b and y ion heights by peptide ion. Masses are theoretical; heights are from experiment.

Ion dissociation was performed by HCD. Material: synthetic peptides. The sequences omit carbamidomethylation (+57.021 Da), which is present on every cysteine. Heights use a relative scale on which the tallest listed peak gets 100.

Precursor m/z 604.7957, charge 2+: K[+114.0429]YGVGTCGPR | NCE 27
```text
803.38 : 100 y8
647.29 : 40 y6
966.45 : 26 y9
406.21 : 19 b2
562.30 : 17 b4
746.36 : 12 y7
463.23 : 7 b3
489.22 : 5 y4
590.27 : 5 y5
329.19 : 4 y3
```

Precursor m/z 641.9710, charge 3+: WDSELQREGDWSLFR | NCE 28
```text
811.90 : 100 y13^2
869.41 : 80 y14^2
703.86 : 28 y11^2
647.32 : 24 y10^2
768.38 : 24 y12^2
708.38 : 17 y5
522.30 : 11 y4
302.11 : 10 b2
583.29 : 10 y9^2
435.27 : 4 y3
880.43 : 4 y7
915.43 : 4 b7
175.12 : 3 y1
322.19 : 3 y2
1009.47 : 3 y8
389.15 : 2 b3
823.41 : 2 y6
354.70 : 1 y5^2
```

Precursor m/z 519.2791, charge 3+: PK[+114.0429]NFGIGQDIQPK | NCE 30
```text
658.33 : 100 b5
785.42 : 67 y7
244.17 : 55 y2
600.34 : 52 y5
771.41 : 29 b6
372.22 : 24 y3
485.31 : 18 y4
728.39 : 16 y6
329.67 : 12 b5^2
454.24 : 8 b3
386.21 : 6 b6^2
828.44 : 6 b7
147.11 : 5 y1
340.20 : 4 b2
898.50 : 4 y8
301.16 : 3 b4^2
364.70 : 3 y6^2
536.26 : 3 b9^2
393.21 : 2 y7^2
1071.52 : 2 b9
414.72 : 1 b7^2
729.89 : 1 y12^2
956.49 : 1 b8
```

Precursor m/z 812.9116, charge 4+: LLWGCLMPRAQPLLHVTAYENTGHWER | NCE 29
```text
1008.16 : 100 y25^3
946.13 : 75 y24^3
1363.60 : 75 y11
227.18 : 43 b2
1191.52 : 36 y9
1262.55 : 36 y10
731.84 : 29 y12^2
785.37 : 29 y6
899.41 : 29 y7
175.12 : 25 y1
800.37 : 25 y13^2
874.43 : 25 b7
1028.45 : 25 y8
1462.67 : 25 y12
1423.73 : 21 b12
490.24 : 18 y3
684.32 : 18 y5
682.30 : 14 y11^2
792.40 : 14 y20^3
873.78 : 14 y22^3
927.12 : 14 y23^3
1045.85 : 14 y26^3
304.16 : 11 y2
533.91 : 11 y13^3
627.30 : 11 y4
712.37 : 11 b12^2
743.39 : 11 b6
836.09 : 11 y21^3
961.98 : 11 y16^2
413.25 : 7 b3
470.28 : 7 b4
856.91 : 7 y14^2
1111.09 : 7 b19^2
1253.62 : 7 y21^2
1311.67 : 7 b23^2
```

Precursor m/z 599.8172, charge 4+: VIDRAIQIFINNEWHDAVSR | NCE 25
```text
670.82 : 100 y11^2
744.35 : 84 y12^2
728.70 : 71 y18^3
614.28 : 70 y10^2
796.47 : 59 b7
800.90 : 48 y13^2
398.74 : 45 b7^2
909.55 : 38 b8
766.40 : 36 y19^3
668.41 : 26 b6
455.28 : 23 b8^2
496.57 : 21 y12^3
213.16 : 16 b2
528.81 : 15 b9^2
555.32 : 10 b5
684.34 : 10 y6
1056.62 : 10 b9
435.71 : 8 y7^2
557.26 : 8 y9^2
447.55 : 7 y11^3
690.36 : 7 y17^3
```

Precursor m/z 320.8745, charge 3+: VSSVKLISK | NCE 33
```text
234.14 : 100 y2
147.11 : 53 y1
588.41 : 51 y5
460.31 : 48 y4
347.23 : 41 y3
187.11 : 14 b2
687.48 : 13 y6
387.76 : 12 y7^2
431.27 : 8 y8^2
294.71 : 5 y5^2
274.14 : 4 b3
344.24 : 4 y6^2
774.51 : 2 y7
```

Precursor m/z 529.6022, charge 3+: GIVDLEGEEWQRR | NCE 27
```text
708.85 : 100 y11^2
659.31 : 59 y10^2
601.80 : 24 y9^2
171.11 : 10 b2
545.26 : 9 y8^2
480.74 : 7 y7^2
270.18 : 3 b3
385.21 : 1 b4
```

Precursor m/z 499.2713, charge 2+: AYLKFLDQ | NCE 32
```text
763.43 : 100 y6
235.11 : 66 b2
650.35 : 63 y5
147.08 : 56 y1
262.10 : 56 y2
522.26 : 19 y4
736.44 : 12 b6
851.47 : 11 b7
623.36 : 10 b5
926.50 : 10 y7
```

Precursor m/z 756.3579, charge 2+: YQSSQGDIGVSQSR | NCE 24
```text
1220.59 : 100 y12
292.13 : 76 b2
633.33 : 53 y6
918.46 : 49 y9
477.24 : 46 y4
1133.55 : 24 y11
746.42 : 22 y7
379.16 : 17 b3
1046.52 : 17 y10
262.15 : 8 y2
594.25 : 8 b5
610.80 : 8 y12^2
674.83 : 8 y13^2
766.30 : 8 b7
861.44 : 8 y8
879.38 : 8 b8
1035.47 : 8 b10
576.31 : 7 y5
390.21 : 5 y3
175.12 : 3 y1
466.19 : 3 b4
651.27 : 2 b6
```